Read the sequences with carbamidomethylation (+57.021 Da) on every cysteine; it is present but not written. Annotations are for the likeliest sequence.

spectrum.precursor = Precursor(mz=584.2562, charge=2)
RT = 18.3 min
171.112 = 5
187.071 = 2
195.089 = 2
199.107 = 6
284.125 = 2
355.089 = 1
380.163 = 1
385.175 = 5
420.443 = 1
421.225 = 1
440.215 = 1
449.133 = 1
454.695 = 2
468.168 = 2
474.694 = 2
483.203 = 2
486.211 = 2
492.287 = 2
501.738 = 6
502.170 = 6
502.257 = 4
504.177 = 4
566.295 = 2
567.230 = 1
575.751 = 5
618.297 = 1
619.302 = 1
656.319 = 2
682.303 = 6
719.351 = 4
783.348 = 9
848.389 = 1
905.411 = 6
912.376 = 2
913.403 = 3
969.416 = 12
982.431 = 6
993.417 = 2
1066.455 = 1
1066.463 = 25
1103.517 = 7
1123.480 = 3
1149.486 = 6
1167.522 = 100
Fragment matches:
171.11,a2+
199.11,b2+
284.13,PGE internal
385.18,b4+
421.23,y3+
486.21,b5+
575.75,precursor-NH3++
682.30,y5+
719.35,y6-CH4SO+
783.35,y6+
848.39,y7-CH4SO+
905.41,y8-CH4SO+
912.38,y7+
969.42,y8+
993.42,b9+
1066.46,y9+
Peptide: TPGETCTVM[Oxidation]R
Confidence in the match: 0.90
Competing matches: -
Modifications: oxidation on M9 | Calculated monoisotopic mass: 1166.5060 Da | Backbone bonds with an ion: 7 of 9 | Protein match: Vitellogenin-1 (A0A1Z5LIL2) | Taxon: Ornithodoros moubata | Order not shown by the fragments: C6-T7, V8-M9

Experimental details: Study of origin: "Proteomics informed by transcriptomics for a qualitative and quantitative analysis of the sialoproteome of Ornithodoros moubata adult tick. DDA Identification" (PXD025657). Sample: Ornithodoros moubata. Saliva of adult Ornithodoros moubata ticks was analysed separately for females and males to characterise the salivary proteome. Three biological replicate saliva pools per sex were run by label-free DDA LC-MS/MS. Conditions of this sample: material: saliva; time: adult. Cleavage enzyme: trypsin. The instrument in this experiment was TripleTOF 6600.